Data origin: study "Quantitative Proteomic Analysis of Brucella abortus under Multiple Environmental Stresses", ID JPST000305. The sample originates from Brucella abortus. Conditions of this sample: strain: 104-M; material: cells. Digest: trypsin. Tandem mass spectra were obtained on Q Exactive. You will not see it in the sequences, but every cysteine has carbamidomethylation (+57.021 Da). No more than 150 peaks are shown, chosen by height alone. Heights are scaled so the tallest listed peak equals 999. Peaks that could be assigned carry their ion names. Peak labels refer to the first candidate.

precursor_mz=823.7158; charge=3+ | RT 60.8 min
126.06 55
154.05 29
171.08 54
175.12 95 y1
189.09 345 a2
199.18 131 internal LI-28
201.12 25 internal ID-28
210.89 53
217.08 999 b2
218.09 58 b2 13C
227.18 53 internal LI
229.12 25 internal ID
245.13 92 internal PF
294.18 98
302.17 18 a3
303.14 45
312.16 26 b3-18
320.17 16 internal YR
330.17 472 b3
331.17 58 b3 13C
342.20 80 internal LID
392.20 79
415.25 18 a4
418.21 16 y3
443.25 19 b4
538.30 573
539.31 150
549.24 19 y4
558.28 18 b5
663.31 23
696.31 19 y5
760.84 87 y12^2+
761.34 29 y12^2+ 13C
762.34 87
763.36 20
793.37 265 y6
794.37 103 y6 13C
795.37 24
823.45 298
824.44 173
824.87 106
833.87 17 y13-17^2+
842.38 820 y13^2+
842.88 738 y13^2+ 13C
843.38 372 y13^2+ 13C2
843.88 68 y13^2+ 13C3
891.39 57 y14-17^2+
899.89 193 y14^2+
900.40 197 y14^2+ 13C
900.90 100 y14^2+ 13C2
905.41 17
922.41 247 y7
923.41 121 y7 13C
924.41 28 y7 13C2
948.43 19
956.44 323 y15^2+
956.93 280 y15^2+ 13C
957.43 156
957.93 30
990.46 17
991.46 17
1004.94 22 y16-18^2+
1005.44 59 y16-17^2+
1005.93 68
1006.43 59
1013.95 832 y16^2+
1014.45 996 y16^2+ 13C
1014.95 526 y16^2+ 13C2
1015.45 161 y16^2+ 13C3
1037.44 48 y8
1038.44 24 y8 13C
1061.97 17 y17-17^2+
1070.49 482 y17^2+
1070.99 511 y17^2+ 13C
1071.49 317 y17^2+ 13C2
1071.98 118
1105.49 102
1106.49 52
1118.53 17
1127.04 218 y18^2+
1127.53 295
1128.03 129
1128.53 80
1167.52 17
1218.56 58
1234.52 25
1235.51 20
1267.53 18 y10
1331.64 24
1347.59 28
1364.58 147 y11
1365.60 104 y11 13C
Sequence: SELIDLDYRPTEDEPFMNER
Chance of being right: 0.99
Calculated monoisotopic mass: 2468.1166 Da | Precursor error: +3.6 ppm | Explained intensity: 78% | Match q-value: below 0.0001 | From protein: RNA polymerase-binding transcription factor DksA (dksA, Q57D94) | Location: 2-21 | Species: Brucella abortus